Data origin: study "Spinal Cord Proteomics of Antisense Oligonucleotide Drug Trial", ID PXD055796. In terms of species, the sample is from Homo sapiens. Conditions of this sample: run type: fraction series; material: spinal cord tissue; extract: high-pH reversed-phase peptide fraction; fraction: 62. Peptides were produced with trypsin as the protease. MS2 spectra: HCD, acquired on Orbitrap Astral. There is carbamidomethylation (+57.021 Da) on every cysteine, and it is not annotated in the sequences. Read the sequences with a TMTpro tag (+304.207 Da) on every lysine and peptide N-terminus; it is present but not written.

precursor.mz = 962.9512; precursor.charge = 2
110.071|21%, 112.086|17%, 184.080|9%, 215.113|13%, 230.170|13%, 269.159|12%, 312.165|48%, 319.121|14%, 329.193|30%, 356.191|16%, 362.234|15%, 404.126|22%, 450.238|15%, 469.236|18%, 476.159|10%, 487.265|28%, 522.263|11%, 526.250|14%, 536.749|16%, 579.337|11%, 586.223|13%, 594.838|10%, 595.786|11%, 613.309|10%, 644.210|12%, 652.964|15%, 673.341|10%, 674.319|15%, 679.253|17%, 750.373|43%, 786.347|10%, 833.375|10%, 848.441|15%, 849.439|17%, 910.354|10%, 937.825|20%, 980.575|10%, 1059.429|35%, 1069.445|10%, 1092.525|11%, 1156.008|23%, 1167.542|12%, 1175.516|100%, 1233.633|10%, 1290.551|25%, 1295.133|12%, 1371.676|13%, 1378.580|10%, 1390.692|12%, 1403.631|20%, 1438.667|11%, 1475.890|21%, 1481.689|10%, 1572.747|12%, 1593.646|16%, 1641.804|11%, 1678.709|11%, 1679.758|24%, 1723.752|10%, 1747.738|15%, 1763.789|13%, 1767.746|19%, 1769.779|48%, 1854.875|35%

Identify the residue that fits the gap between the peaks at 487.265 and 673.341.
The distance between the peaks is 186.076, which fits the residue mass of tryptophan (W), 186.079.

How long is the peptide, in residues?
The peptide is 14 residues long.

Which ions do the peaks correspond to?
ion	m/z
y3	329.193
y5	487.265
y6	673.341
y7	833.375
y10	1175.516
y11	1290.551
y12	1403.631
b1	362.234
b2	522.263
b4	750.373
b5	849.439
b7	1092.525
y2-NH3	215.113
y3-NH3	312.165
y9-NH3	1059.429
ECW internal	476.159
imm. R-NH3	112.086

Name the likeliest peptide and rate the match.
- GCIDVNECWASPGR [99%]

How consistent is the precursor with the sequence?
The calculated value is m/z 962.9519, and the resulting error is -0.7 ppm.

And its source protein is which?
Fibulin-2 (FBLN2, P98095), residues 898 to 911.

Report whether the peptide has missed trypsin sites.
None.